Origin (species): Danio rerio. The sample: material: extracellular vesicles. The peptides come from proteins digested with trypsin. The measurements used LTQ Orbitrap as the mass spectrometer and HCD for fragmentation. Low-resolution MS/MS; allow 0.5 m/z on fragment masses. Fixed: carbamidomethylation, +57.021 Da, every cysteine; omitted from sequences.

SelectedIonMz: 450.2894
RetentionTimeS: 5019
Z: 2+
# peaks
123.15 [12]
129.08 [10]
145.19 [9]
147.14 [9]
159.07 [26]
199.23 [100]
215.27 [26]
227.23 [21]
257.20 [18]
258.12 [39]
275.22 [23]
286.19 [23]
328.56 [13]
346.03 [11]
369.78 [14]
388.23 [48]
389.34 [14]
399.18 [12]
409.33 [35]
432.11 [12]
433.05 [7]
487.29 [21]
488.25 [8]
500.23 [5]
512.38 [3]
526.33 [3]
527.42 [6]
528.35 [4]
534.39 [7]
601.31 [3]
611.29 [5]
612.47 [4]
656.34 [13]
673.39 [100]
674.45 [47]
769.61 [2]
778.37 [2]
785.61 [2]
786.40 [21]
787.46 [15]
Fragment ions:
- y1, 147.14
- y2, 275.22
- y3, 388.23
- y4, 487.29
- y5, 673.39
- y6, 786.40
- b2, 227.23
- b4, 512.38
- y1-H2O, 129.08
- y2-H2O, 257.20
- y2-NH3, 258.12
- y5-NH3, 656.34
- a2, 199.23
- Imm-W, 159.07
- y3 13C, 389.34
- y4 13C, 488.25
- y5 13C, 674.45
Potential peptides:
- IIWVLQK 99%
Molecular formula: C45H74N10O9; Calculated monoisotopic mass: 898.5640 Da; Intensity explained: 69%; Species: Danio rerio; Neutral mass: 898.564 Da; Stretches of unproven order: none